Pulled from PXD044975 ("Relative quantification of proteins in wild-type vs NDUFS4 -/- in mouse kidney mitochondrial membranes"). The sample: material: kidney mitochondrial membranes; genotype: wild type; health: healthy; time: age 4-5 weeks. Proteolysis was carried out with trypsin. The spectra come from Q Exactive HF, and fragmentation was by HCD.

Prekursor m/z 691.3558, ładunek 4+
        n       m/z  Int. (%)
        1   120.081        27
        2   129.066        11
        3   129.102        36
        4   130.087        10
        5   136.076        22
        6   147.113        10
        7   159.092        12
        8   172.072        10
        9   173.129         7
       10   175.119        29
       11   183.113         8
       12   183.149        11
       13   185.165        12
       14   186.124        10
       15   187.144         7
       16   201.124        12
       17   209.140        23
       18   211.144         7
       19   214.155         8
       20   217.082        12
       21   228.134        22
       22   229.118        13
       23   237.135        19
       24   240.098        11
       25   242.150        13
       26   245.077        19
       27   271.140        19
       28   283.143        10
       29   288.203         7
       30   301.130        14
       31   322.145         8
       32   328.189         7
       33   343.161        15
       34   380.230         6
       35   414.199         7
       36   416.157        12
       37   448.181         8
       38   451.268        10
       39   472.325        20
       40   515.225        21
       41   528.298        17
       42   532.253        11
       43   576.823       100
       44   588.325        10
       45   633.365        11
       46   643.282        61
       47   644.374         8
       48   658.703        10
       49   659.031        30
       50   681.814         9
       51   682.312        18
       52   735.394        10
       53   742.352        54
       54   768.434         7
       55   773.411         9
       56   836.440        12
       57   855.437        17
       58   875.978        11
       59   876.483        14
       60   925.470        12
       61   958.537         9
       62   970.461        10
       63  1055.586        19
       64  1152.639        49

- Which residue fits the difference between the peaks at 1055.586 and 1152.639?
  Between the peaks lies a gap of 97.053, matching proline (P), for which the residue mass is 97.053.

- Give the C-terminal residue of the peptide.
  That is arginine (R).

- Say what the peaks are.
  imm. Y = 136.076 | internal-GN = 172.072 | y_1+ = 175.119 | internal-LP-CO = 183.149 | internal-GK = 186.124 | internal-ID-CO = 201.124 | internal-LP = 211.144 | internal-DE-CO = 217.082 | internal-VQ = 228.134 | internal-ID = 229.118 | internal-DE = 245.077 | internal-GNV = 271.140 | y_2+ = 288.203 | b_2+ = 301.130 | b_5++ = 322.145 | internal-VID = 328.189 | internal-DVQ = 343.161 | internal-PPGK = 380.230 | b_3+ = 416.157 | y_4+ = 472.325 | b_4+ = 515.225 | y_10++ = 528.298 | y_11++ = 576.823 | y_12++ = 633.365 | b_5+ = 643.282 | y_6+ = 644.374 | b_6+ = 742.352 | y_15++ = 768.434 | y_7+ = 773.411 | b_7+ = 855.437 | y_9+ = 958.537 | b_8+ = 970.461 | y_10+ = 1055.586 | y_11+ = 1152.639

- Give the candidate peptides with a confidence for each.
  1) HYDVQVIDEQGNVLPPGKEGDIAIR: confident

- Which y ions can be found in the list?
  y1, y2, y4, y6, y7, y9, y10, y11, y12 and y15.

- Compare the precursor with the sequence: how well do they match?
  With a calculated m/z of 691.3582, the error comes to -3.4 ppm.

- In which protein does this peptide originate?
  Acyl-coenzyme A synthetase ACSM2, mitochondrial (Acsm2, Q8K0L3), residues 390 to 414.